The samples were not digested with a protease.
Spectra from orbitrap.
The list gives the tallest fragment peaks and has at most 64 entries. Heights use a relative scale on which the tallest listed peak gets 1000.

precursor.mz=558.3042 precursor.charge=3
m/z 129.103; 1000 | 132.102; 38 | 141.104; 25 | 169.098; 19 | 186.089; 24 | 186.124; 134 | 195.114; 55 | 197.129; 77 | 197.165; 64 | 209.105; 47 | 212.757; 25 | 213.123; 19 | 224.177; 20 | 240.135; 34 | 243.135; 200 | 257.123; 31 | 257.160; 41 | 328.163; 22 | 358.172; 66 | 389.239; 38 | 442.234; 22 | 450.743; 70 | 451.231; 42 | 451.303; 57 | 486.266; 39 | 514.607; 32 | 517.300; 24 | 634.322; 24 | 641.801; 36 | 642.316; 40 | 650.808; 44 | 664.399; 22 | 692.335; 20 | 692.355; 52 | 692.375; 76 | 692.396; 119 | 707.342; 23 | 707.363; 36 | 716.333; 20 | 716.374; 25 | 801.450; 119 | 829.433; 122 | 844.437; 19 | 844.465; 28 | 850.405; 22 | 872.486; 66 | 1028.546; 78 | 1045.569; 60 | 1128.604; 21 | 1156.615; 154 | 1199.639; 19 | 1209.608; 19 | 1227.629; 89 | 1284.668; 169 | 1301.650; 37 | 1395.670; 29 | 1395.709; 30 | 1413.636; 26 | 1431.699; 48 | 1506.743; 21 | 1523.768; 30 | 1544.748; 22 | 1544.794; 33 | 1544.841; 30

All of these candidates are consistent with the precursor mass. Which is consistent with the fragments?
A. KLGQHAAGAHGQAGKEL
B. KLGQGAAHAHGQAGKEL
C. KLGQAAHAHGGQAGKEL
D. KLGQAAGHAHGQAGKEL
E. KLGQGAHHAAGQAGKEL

E, peptide KLGQGAHHAAGQAGKEL. Matched b and y ions per candidate: 10 for A, 10 for B, 10 for C, 10 for D and 14 for E.

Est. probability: 0.99
Peaks accounted for: 243.135 -> y2-H2O, 1284.668 -> b14, 1156.615 -> b12, 829.433 -> b8, 801.450 -> a8, 1227.629 -> b13, 1028.546 -> b11, 692.375 -> b7, 450.743 -> b9(2+), 1431.699 -> y15, 257.160 -> internal-AGK, 486.266 -> b10(2+), 132.102 -> y1, 389.239 -> y3, 707.363 -> y15-H2O(2+), 1544.794 -> y16, 257.123 -> internal-QGA, 1395.709 -> b15-NH3, 1523.768 -> b16-H2O, 844.465 -> y9, 141.104 -> b3-H2O(2+), 634.322 -> b14-NH3(2+), 517.300 -> y5, 442.234 -> b9-NH3(2+), 328.163 -> internal-AAGQ, 1128.604 -> a12, 224.177 -> b2-H2O, 1209.608 -> b13-H2O, 1199.639 -> a13